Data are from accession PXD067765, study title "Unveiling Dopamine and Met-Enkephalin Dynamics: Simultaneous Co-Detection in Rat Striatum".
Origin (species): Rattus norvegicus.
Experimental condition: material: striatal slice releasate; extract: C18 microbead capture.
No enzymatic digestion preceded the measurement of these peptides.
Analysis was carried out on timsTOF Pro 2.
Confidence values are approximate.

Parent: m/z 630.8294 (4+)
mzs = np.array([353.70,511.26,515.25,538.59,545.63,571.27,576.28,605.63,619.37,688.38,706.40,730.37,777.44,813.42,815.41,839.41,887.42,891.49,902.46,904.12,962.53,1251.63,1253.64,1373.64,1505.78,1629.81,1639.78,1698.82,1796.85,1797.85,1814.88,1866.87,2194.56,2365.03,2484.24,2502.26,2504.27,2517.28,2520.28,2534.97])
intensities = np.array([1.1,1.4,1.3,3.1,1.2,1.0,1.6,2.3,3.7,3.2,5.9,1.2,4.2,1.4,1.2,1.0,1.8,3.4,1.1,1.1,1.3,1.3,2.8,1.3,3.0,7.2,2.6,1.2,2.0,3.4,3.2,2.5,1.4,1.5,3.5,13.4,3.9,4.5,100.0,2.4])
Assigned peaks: {"y6": 619.37, "y7 +S": 706.40, "y7^2+": 353.70, "y8 +A": 777.44, "y9 +N": 891.49, "y10 +A": 962.53, "y15": 1505.78, "b5": 515.25, "b8 +EKD": 887.42, "b15": 1629.81, "b15^2+": 815.41, "b17 +NA": 1814.88, "b17^3+": 605.63, "y7-18": 688.38, "b17-18": 1796.85, "b17-17": 1797.85, "prec": 2520.28}
Top hit: ATRGEEKDKETKNAANASASKSVK (0.90)
Mods: none; Theoretical neutral mass: 2519.2940 Da; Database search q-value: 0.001; Protein's organism: Rattus norvegicus; Order taken from the database: A1-E5, E6-D8, E10-A14, A19-K24